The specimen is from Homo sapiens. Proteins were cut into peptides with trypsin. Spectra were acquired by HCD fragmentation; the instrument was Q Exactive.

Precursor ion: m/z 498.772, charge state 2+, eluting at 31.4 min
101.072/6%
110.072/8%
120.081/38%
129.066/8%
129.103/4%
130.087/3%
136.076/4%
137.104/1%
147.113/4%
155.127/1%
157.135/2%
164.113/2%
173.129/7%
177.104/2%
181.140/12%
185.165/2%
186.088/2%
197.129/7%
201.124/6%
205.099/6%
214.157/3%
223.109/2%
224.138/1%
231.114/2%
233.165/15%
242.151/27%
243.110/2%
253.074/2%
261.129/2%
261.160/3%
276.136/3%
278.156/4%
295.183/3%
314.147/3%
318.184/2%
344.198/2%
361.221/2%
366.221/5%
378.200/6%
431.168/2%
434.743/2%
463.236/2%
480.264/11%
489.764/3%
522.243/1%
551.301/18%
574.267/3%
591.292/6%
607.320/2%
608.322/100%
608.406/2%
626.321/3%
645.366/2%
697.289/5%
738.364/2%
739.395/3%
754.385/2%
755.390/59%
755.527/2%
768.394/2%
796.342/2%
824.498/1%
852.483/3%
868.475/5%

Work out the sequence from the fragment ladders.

The neutral mass of the precursor (m/z 498.772, 2+) is 995.529 Da.

Start at 19.018 (water plus a proton) and follow the y series from the C-terminus:
y1 181.140: +162.122 = R(+6.02)
y2 295.183: +114.043 = N
y3 366.221: +71.038 = A
y4 480.264: +114.043 = N
y5 551.301: +71.037 = A
y6 608.322: +57.021 = G
y7 755.390: +147.068 = F
y8 868.475: +113.085 = L/I
From the final y ion to the full peptide (MH+): 128.06 = possibly Q, or A + G

Beginning at a proton (1.007), read the b ions from the N-terminus:
b? 129.066: +128.059 = possibly Q, or A + G
b? 242.151: +113.085 = L/I

The steps fix [gap 128.059]LFGANANR(+6.02), where a mass stands for residues that they leave open. Mass does not tell L from I, so L stands for either.

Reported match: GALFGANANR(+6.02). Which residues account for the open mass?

128.059: GA, 128.059 by calculation
Total: 995.524 Da calculated, 995.529 Da from the precursor.

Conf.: very strong
Assignments:
101.072  a2
120.081  imm F
129.066  b2
164.113  y1-NH3
177.104  int(FG-CO)
181.140  y1
186.088  int(AN)
205.099  int(FG)
214.157  a3
224.138  b3-H2O
233.165  int(LF-CO)
242.151  b3
243.110  int(GAN)
261.160  int(LF)
276.136  int(FGA)
278.156  y2-NH3
295.183  y2
314.147  int(GANA)
318.184  int(LFG)
366.221  y3
378.200  y7^2
434.743  y8^2
463.236  y4-NH3
480.264  y4
489.764  p-H2O^2
551.301  y5
591.292  y6-NH3
608.322  y6
738.364  y7-NH3
755.390  y7
868.475  y8